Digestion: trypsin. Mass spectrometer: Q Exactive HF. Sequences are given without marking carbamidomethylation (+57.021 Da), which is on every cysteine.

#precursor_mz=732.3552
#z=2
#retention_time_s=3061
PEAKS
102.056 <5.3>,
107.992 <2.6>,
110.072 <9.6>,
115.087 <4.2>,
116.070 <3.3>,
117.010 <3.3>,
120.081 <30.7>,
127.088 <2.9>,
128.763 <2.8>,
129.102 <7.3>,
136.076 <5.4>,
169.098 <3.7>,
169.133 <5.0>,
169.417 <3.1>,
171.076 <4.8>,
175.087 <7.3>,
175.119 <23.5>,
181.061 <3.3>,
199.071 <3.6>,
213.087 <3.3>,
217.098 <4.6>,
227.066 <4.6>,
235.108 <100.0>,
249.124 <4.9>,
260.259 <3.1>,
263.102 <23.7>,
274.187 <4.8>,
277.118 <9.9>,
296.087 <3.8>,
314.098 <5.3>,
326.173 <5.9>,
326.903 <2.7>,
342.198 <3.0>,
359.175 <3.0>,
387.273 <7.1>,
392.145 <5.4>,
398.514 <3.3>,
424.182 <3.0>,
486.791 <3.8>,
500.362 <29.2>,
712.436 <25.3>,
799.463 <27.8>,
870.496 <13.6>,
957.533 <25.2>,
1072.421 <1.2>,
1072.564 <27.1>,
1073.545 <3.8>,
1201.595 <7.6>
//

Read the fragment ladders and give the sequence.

Given a precursor m/z of 732.3552 and a charge of 2+, the neutral mass equals 1462.696 Da.

y-ion ladder, read starting at the C-terminus, from H2O plus a proton (19.018):
y1 175.119: +156.101 = R
y2 274.187: +99.068 = V
y3 387.273: +113.086 = L/I
y4 500.362: +113.089 = L/I
y6 712.436: +212.074 = perhaps D + P (order unknown)
y7 799.463: +87.027 = S
y8 870.496: +71.033 = A
y9 957.533: +87.037 = S
y10 1072.564: +115.031 = D
y11 1201.595: +129.031 = E
Subtracting the last y ion from MH+: 262.11 = perhaps D + F (order unknown)

b series from the N-terminal end, starting value H+ (1.007):
b2 263.102: +262.095 = perhaps D + F, or M + M (order unknown)
b3 392.145: +129.043 = E

The steps fix [262.095]EDSAS[212.074]LLVR, where a mass stands for residues that they leave open. Read L as L or I.

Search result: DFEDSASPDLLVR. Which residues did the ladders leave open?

262.095 = DF (calculated 262.095)
212.074 = PD (calculated 212.080)
Whole peptide: calculated 1462.694 Da, measured 1462.696.

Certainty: firm, 99%
Explained peaks: y1 175.119, y2 274.187, y3 387.273, y4 500.362, y6 712.436, y7 799.463, y8 870.496, y9 957.533, y10 1072.564, y11 1201.595, b2 263.102, b3 392.145, a2 235.108, int. PD 213.087, int. FE-CO 249.124, int. FE 277.118, int. PDL 326.173, imm(E) 102.056, imm(F) 120.081